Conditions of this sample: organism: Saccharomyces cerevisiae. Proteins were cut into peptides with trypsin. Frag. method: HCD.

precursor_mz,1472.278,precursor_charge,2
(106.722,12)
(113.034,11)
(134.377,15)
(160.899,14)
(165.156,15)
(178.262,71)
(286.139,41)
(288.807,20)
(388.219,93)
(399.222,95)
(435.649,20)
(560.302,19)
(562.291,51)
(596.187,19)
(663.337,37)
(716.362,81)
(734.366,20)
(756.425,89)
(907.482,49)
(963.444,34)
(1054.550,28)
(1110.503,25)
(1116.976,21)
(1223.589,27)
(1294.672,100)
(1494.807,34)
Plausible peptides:
* [Acetyl]-ATALYTANDFILISLPQNAQPVTAPGSK (90%)
Modifications: acetylation on the N-terminus
Elemental formula: C133H211N33O42
Calculated monoisotopic mass: 2942.5389 Da
Matched intensity: 68%
Stretches of unproven order: A1-A3, N8-D9, L12-L15, P16-Q20, P21-V22, T23-A24, P25-K28
Fragment ions:
| m/z | ion |
|---|---|
| 286.139 | b3 |
| 388.219 | y4 |
| 399.222 | b4 |
| 560.302 | y6 |
| 562.291 | b5 |
| 663.337 | b6 |
| 716.362 | b7-H2O |
| 734.366 | b7 |
| 756.425 | y8 |
| 963.444 | b9 |
| 1110.503 | b10 |
| 1223.589 | b11 |
| 1294.672 | y13 |